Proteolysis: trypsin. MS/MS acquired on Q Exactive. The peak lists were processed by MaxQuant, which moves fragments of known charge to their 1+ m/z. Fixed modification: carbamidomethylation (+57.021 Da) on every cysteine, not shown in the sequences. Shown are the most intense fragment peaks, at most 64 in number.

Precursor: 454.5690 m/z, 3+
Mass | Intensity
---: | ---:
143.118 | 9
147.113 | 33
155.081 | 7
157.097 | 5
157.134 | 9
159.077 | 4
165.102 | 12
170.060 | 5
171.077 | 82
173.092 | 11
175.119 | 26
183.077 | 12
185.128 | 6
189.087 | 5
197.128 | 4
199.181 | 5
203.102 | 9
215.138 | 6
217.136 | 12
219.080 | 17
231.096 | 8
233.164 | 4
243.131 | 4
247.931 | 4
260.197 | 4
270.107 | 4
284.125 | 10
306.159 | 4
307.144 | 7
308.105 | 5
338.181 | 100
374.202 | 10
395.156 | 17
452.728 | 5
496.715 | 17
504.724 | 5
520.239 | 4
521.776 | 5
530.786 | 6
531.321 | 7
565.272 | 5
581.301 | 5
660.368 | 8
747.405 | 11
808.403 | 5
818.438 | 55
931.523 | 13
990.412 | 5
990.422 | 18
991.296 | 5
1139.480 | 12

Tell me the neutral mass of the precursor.
A neutral mass of 1360.685 Da follows from (m/z − 1.00728) × 3.

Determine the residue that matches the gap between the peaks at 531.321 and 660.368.
Between the peaks lies a gap of 129.047, matching glutamate (E), for which the residue mass is 129.043.

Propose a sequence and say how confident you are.
- EATEIASEIRDK (very high, 99%)

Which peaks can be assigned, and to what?
y1+ at 147.113, a2+ at 173.092, b2-H2O+ at 183.077, b3-H2O+ at 284.125, y6++ at 374.202, y9-H2O++ at 521.776, y9++ at 530.786, y4+ at 531.321, y10++ at 581.301, y5+ at 660.368, y6+ at 747.405, y7+ at 818.438, y8+ at 931.523

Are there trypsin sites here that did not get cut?
1 altogether: after R10.